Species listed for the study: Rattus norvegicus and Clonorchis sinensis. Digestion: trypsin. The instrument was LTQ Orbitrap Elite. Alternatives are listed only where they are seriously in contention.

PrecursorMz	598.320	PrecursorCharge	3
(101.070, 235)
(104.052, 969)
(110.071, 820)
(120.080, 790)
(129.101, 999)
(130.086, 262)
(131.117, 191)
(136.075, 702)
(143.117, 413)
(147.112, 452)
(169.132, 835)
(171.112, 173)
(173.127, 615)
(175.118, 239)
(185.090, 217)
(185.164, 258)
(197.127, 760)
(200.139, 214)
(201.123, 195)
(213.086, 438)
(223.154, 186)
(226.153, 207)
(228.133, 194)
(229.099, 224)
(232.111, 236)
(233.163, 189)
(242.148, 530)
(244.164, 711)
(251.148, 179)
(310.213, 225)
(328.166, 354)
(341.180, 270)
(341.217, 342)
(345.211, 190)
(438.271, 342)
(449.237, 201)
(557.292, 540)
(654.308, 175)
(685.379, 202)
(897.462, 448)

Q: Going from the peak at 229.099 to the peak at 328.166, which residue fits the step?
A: The spacing comes out at 99.067. That corresponds to valine (V), residue mass 99.068.

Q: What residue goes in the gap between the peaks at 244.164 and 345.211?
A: A residue mass of 101.048, that of threonine (T), matches the observed gap of 101.047.

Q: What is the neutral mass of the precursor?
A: Mass (neutral) 1791.938 Da, computed as (m/z − 1.00728) × 3.

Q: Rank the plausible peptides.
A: MPVLQVIDPDKPDTPK, near certain, 99%

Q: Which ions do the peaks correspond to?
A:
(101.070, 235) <immonium Q>
(104.052, 969) <immonium M>
(110.071, 820) <?>
(120.080, 790) <?>
(129.101, 999) <y1-H2O>
(130.086, 262) <y1-NH3>
(131.117, 191) <?>
(136.075, 702) <?>
(143.117, 413) <?>
(147.112, 452) <y1>
(169.132, 835) <?>
(171.112, 173) <?>
(173.127, 615) <?>
(175.118, 239) <?>
(185.090, 217) <?>
(185.164, 258) <?>
(197.127, 760) <?>
(200.139, 214) <?>
(201.123, 195) <?>
(213.086, 438) <?>
(223.154, 186) <?>
(226.153, 207) <y2-H2O>
(228.133, 194) <?>
(229.099, 224) <b2>
(232.111, 236) <?>
(233.163, 189) <?>
(242.148, 530) <?>
(244.164, 711) <y2>
(251.148, 179) <?>
(310.213, 225) <int(PVL)>
(328.166, 354) <b3>
(341.180, 270) <int(PDK)>
(341.217, 342) <int(VLQ)>
(345.211, 190) <y3>
(438.271, 342) <int(PVLQ)>
(449.237, 201) <y8^2>
(557.292, 540) <y5>
(654.308, 175) <int(PDKPDT)>
(685.379, 202) <y6>
(897.462, 448) <y8>

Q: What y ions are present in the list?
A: y1, y2, y3, y5, y6 and y8.

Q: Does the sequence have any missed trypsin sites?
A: Zero.

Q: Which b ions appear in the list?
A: b2 and b3.